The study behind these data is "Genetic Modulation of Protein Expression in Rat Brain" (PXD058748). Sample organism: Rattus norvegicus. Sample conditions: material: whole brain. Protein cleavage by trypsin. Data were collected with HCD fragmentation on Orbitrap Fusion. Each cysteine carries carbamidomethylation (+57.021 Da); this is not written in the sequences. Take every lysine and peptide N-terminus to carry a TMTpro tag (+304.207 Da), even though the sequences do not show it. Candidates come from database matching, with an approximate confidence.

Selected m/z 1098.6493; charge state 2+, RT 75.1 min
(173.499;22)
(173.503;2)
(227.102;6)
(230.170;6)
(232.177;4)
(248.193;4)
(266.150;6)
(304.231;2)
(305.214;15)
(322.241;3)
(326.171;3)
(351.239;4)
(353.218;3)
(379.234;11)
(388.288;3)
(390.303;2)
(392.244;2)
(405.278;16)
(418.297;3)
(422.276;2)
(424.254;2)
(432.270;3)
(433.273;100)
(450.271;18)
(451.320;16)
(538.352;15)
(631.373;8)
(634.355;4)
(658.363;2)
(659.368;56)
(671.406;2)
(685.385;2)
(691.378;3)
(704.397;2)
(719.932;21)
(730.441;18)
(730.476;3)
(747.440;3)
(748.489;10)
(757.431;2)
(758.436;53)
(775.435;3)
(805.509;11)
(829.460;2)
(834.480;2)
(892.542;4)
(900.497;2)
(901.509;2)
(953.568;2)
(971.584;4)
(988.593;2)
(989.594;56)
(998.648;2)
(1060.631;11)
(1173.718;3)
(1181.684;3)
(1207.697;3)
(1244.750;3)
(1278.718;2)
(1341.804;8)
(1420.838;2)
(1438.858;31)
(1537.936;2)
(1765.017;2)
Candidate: QPEVPPALAPSGPLSK (99%)
Modified residues: only the fixed ones | Chemical formula: C88[13C]14H168N20[15N]4O28 | Error: +1.3 ppm | Matched intensity: 83% | Backbone bonds with an ion: 13 of 15 | Neutral mass: 2195.284 Da | Order taken from the database: P2-E3, P13-L14
Ions assigned: int(PE) = 227.102, int(PPA) = 266.150, whole tag = 305.214, int(PEV) = 326.171, int(PALA) = 353.218, int(PPAL) = 379.234, a1+ = 405.278, b1+ = 433.273, int(PPALA) = 450.271, y1+ = 451.320, y2+ = 538.352, a3+ = 631.373, b3+ = 659.368, y11++ = 671.406, y12++ = 719.932, a4+ = 730.441, y4-H2O+ = 730.476, y4+ = 748.489, b4+ = 758.436, y5+ = 805.509, y6+ = 892.542, y7-H2O+ = 971.584, y7+ = 989.594, y8+ = 1060.631, y9+ = 1173.718, b9+ = 1207.697, y10+ = 1244.750, y11+ = 1341.804, y12-H2O+ = 1420.838, y12+ = 1438.858, y13+ = 1537.936